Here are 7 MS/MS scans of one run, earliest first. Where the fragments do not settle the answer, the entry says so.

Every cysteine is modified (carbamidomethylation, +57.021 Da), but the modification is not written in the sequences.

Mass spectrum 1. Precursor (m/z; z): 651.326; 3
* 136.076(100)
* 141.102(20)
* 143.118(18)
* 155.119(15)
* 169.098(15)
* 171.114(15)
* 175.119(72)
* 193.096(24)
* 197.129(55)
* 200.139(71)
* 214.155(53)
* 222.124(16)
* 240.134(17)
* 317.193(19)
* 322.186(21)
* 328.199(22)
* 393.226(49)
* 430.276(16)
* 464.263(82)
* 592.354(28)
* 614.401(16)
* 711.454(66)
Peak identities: none made
Call: none found

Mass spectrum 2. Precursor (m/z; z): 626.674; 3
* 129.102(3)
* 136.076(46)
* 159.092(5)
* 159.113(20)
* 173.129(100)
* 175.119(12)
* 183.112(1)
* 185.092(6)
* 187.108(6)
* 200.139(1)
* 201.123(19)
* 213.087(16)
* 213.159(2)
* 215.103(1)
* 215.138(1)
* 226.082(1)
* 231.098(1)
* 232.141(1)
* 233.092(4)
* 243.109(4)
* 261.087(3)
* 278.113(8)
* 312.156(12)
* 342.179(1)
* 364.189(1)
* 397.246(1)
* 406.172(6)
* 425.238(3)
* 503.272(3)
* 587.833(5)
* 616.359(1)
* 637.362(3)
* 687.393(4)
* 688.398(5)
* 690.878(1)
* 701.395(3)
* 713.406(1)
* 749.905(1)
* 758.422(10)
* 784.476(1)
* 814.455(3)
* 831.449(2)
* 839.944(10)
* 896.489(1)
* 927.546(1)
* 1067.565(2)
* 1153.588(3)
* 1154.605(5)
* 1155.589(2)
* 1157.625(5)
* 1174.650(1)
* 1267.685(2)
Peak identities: 175.12 is y1 +R; 503.27 is y4 +AAW; 616.36 is y5 +I; 687.39 is y6 +A; 758.42 is y7 +A; 1153.59 is y11; 187.11 is b2 +SV; 749.91 is b16-H2O(2+); 159.11 is a2; 159.09 is imm W; 688.40 is y6 iso1
Call: SVPDVLLSGNHAAIAAWR with an M+1 precursor, 90%
Mods: none | Explained intensity: 19%

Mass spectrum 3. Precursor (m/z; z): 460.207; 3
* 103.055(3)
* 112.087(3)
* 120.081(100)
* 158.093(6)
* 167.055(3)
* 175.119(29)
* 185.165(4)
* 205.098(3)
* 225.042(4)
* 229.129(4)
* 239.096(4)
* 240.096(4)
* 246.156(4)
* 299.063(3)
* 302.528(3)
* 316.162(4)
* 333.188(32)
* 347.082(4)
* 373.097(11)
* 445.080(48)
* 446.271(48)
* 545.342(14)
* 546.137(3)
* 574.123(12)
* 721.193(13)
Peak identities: 175.12 is y1 +R; 246.16 is y2 +A; 333.19 is y3 +S; 158.09 is y1-NH3; 229.13 is y2-NH3; 316.16 is y3-NH3; 112.09 is imm R-NH3
Call: MNGDARTGENSAR, 40%

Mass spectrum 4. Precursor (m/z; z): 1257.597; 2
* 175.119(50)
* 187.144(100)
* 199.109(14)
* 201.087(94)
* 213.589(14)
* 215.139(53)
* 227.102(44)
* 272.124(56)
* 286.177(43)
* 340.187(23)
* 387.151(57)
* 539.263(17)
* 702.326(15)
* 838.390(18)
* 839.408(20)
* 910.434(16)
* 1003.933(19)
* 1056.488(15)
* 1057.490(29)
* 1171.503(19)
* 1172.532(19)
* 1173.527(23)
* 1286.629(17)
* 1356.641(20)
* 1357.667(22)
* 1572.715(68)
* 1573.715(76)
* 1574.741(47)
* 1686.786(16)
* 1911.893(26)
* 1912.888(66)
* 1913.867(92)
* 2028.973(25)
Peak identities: none made
Call: no confident match

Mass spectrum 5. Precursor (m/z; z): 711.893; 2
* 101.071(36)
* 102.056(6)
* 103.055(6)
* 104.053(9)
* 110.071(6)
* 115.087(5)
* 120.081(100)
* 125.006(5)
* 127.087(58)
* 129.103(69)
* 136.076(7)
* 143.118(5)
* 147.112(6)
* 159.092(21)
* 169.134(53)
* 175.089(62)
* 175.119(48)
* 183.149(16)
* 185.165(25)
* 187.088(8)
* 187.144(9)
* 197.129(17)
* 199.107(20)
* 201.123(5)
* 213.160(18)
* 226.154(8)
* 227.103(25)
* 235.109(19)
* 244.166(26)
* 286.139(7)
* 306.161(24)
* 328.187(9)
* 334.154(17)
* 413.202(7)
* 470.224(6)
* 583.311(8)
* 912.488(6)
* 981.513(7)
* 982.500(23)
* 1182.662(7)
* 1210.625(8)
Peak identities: none made
Call: no confident match

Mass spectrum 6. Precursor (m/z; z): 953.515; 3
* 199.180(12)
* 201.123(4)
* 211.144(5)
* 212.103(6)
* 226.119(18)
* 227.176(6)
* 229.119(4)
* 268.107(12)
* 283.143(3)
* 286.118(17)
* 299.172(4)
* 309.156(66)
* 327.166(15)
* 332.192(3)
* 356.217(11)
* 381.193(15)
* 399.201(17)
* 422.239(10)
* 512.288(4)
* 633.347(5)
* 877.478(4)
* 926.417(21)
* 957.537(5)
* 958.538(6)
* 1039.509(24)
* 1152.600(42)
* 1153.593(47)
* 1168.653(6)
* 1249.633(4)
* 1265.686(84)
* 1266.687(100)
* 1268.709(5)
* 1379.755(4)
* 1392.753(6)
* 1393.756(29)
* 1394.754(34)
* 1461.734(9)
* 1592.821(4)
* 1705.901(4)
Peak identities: none made
Call: no confident match

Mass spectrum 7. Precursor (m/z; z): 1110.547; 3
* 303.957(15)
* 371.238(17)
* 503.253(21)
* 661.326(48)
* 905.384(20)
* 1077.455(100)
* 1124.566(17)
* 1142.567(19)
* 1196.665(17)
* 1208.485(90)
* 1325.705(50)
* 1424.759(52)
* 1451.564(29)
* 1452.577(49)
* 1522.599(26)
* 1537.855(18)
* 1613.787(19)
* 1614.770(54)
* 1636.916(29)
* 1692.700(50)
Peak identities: none made
Call: no reliable match

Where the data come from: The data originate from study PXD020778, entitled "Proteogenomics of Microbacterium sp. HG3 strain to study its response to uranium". Biological source: Microbacterium sp. Conditions of this sample: strain: HG3. Enzyme used for proteolysis: trypsin. The experiment used Q Exactive HF as its mass spectrometer.